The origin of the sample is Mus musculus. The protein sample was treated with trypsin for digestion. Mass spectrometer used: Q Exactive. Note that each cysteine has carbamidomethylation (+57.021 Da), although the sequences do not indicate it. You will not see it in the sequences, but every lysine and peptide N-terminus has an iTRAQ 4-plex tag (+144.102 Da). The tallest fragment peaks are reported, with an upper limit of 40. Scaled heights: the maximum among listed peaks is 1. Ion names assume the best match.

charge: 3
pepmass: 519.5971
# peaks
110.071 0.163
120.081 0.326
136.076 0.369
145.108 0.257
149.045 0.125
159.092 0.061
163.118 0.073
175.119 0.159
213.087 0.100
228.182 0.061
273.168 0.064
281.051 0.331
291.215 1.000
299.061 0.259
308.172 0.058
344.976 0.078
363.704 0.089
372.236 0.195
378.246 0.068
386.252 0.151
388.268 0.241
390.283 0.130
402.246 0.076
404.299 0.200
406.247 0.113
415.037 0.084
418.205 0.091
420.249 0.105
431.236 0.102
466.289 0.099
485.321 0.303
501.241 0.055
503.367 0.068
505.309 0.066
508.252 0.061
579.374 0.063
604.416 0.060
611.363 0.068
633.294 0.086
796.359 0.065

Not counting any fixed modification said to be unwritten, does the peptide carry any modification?
None to report.

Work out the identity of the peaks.
m/z 175.119: y1
m/z 633.294: y5
m/z 796.359: y6
m/z 372.236: b2
m/z 485.321: b3
m/z 501.241: y4-H2O
m/z 120.081: F immonium
m/z 136.076: Y immonium
m/z 145.108: cleaved tag

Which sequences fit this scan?
VQIFEYNENTR, probability 99%

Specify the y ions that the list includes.
y1, y5 and y6.

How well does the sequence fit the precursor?
Referenced to the computed m/z of 519.5990, the error is -3.7 ppm.